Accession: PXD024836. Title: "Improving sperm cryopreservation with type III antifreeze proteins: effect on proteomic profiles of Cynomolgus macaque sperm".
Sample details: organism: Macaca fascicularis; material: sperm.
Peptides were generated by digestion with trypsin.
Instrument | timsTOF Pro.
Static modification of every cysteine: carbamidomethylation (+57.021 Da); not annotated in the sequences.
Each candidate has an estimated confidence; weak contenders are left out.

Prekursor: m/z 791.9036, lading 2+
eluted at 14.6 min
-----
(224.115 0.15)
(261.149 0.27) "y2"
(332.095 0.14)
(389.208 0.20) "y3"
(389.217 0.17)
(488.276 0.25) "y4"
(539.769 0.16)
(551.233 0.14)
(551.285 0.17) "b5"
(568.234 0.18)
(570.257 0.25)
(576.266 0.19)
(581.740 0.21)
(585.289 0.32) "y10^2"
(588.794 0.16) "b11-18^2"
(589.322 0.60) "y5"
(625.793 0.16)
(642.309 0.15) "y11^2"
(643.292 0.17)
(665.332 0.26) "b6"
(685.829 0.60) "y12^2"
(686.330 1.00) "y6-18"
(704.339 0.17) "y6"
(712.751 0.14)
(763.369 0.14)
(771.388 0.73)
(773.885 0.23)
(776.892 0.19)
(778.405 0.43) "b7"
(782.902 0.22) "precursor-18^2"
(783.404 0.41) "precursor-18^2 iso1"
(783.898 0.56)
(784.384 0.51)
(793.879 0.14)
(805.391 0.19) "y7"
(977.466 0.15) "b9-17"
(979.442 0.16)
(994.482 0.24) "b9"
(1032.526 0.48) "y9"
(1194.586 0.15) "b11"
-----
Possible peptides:
1) IVSNHNLTDTVQNK (confidence 99%)
Theoretical neutral mass: 1581.8111 Da
Explained intensity: 58%
Bond coverage: 11 of 13
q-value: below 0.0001
Termini: one end was not made by the enzyme
Stretches of unproven order: I1-V2, N13-K14